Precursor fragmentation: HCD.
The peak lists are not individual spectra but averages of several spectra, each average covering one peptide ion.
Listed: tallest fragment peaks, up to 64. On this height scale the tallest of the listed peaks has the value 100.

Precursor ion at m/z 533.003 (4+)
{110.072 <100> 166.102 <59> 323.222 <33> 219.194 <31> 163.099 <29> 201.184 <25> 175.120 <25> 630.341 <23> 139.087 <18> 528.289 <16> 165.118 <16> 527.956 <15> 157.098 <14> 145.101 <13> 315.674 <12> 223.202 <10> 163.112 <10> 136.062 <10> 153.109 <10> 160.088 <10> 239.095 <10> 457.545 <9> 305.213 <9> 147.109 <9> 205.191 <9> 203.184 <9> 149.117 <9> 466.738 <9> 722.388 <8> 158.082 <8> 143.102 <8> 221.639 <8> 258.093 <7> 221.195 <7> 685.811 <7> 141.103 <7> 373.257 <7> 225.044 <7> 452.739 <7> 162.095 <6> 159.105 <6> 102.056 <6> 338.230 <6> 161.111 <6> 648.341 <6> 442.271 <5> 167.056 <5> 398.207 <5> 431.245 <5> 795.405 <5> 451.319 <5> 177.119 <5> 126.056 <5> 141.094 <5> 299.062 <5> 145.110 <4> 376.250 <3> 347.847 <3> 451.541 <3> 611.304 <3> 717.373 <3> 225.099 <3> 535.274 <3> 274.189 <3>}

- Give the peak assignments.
  175.120 -> y1 | 274.189 -> y2 | 373.257 -> y3 | 630.341 -> y5 | 315.674 -> y5^2+ | 442.271 -> b1 | 221.639 -> b1^2+ | 795.405 -> b4 | 398.207 -> b4^2+ | 466.738 -> b5^2+ | 685.811 -> b9^2+ | 457.545 -> b9^3+ | 102.056 -> Imm-E | 110.072 -> Imm-H | 305.213 -> tag ion

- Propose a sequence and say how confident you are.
  (+304.21)-HSHEHHADDEPC(+57.02)VVR (very high)

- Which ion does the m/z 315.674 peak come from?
  At m/z 315.674: y5^2+, corresponding to the last 5 residues (PCVVR), charge 2+.

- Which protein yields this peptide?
  Glutamate--tRNA ligase (gltX, P04805), residues 127 to 141.

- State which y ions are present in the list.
  y1, y2, y3 and y5.

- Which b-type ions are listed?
  b1, b4, b5 and b9.